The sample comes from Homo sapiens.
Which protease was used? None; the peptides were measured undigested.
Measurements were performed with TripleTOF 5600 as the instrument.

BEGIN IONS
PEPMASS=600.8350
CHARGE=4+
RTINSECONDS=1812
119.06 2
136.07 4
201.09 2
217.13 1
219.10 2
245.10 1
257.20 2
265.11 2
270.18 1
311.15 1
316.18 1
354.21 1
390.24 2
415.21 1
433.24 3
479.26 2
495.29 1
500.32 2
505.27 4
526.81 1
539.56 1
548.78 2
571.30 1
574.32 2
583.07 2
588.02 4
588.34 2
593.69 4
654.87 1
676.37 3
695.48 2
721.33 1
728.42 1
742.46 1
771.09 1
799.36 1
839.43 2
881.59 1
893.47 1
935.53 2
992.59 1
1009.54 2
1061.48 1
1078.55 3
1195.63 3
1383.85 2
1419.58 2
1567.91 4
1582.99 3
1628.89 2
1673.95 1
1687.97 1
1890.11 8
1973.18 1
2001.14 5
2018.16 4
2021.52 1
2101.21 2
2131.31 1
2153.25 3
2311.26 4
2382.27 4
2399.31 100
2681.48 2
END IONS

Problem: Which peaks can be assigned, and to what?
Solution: 219.10 y2+, 676.37 b5+, 839.43 b6+, 1009.54 b8+, 505.27 b8++, 548.78 b9++, 1195.63 b10+, 654.87 b11++, 588.02 b15+++, 1890.11 b16+, 2311.26 b19+, 771.09 b19+++, 201.09 y2-H2O+, 311.15 y5-H2O++, 433.24 b3-NH3+, 217.13 b3-NH3++, 893.47 b7-NH3+, 1078.55 b9-H2O+, 1673.95 b14-NH3+, 2001.14 b17-H2O+, 136.07 imm Y

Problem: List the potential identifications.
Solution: RRHPEYAVSVLLRLAKEYEA
ID confidence: very high
Other possibilities: none

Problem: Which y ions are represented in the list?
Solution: y2.